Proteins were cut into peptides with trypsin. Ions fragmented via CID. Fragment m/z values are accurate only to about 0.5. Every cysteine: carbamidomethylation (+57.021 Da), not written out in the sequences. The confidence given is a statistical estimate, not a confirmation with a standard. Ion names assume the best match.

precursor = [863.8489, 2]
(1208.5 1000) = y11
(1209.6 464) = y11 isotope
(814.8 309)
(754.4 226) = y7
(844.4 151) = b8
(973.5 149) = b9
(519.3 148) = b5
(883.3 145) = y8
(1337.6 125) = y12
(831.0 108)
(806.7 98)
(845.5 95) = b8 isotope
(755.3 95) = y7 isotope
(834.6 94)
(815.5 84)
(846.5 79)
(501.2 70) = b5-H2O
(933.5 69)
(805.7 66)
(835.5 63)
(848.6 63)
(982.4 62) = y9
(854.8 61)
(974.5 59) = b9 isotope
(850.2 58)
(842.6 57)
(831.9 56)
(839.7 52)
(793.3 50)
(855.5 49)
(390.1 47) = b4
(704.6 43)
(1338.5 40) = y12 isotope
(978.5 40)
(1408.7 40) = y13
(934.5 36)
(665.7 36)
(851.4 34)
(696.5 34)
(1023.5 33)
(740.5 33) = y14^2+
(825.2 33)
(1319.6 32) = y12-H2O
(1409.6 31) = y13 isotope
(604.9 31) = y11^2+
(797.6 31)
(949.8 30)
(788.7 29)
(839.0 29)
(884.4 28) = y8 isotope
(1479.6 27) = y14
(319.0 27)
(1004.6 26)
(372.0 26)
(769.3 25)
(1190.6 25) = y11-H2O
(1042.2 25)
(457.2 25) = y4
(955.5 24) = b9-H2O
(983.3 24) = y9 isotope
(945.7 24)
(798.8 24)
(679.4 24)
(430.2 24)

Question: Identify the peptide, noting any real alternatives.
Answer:
1. SCAAEPEVEPEAHEGD, firm, 99%